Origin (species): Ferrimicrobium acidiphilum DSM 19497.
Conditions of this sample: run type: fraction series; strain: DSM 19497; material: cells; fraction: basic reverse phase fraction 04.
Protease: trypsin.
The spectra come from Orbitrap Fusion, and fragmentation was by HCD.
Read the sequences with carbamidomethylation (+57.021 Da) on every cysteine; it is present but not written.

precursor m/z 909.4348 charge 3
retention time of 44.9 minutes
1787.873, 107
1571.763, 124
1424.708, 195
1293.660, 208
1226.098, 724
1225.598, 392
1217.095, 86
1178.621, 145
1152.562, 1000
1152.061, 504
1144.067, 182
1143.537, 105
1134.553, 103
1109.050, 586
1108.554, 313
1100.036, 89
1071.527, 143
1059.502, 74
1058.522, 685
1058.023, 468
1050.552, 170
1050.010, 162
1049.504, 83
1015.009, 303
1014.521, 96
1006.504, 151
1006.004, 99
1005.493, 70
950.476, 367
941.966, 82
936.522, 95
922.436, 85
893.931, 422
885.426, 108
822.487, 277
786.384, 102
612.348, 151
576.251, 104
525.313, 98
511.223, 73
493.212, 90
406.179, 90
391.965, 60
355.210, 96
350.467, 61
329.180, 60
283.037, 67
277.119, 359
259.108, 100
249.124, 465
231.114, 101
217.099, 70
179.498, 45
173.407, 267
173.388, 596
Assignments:
y3 355.210
y5 525.313
y6 612.348
y8 822.487
y9 936.522
y11 1178.621
y12 1293.660
y13 1424.708
y14 1571.763
y14(2+) 786.384
y16(2+) 893.931
y17(2+) 950.476
y18(2+) 1014.521
y19(2+) 1058.023
y20(2+) 1108.554
y21(2+) 1152.061
y22(2+) 1225.598
b2 277.119
b4 511.223
y16-NH3(2+) 885.426
y17-NH3(2+) 941.966
y18-H2O(2+) 1005.493
y18-NH3(2+) 1006.004
y19-NH3(2+) 1049.504
y20-NH3(2+) 1100.036
y21-NH3(2+) 1143.537
y22-NH3(2+) 1217.095
b2-H2O 259.108
b3-H2O 406.179
b4-H2O 493.212
b8-H2O 922.436
a2 249.124
y18-NH3(2+)+i 1006.504
y19-NH3(2+)+i 1050.010
y19(2+)+i 1058.522
y20(2+)+i 1109.050
y21(2+)+i 1152.562
y22(2+)+i 1226.098
Candidate: EFFSTSQLSQFMDQNNPLSGLAHK [99%]
PTMs: none; Monoisotopic mass: 2725.2806 Da; Mass error: +0.7 ppm; Bonds covered: 16 of 23; Protein match: DNA-directed RNA polymerase subunit beta (rpoB, A0A0D8FWV3); Location: 394-417; Measured neutral mass: 2725.283 Da; Order not shown by the fragments: E1-F2, S9-Q10, Q14-N15, P17-L18, G20-L21, A22-K24